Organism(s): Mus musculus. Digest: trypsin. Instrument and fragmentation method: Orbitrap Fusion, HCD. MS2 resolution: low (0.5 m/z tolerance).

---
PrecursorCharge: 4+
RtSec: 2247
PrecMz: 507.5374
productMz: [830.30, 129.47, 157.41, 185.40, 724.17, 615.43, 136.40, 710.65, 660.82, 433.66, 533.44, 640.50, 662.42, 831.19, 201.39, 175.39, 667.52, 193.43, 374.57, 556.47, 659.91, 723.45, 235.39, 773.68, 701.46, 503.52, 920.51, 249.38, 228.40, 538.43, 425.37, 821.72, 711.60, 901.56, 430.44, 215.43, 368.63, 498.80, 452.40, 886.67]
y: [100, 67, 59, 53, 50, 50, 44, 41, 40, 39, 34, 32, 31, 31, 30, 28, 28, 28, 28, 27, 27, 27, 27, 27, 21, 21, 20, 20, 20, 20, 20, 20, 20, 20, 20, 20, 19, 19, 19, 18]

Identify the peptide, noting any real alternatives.
- LAALNVTEKEYKEIIHR (prob. 99%)

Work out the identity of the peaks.
830.30  y13^2
157.41  a2
185.40  b2
615.43  y15^3
136.40  imm. Y
175.39  y1
667.52  y5
723.45  y11^2
503.52  prec-H2O^4
228.40  a3
538.43  y4
425.37  y3
886.67  y14^2

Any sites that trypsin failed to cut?
Missed sites: 2, after K9 and K12.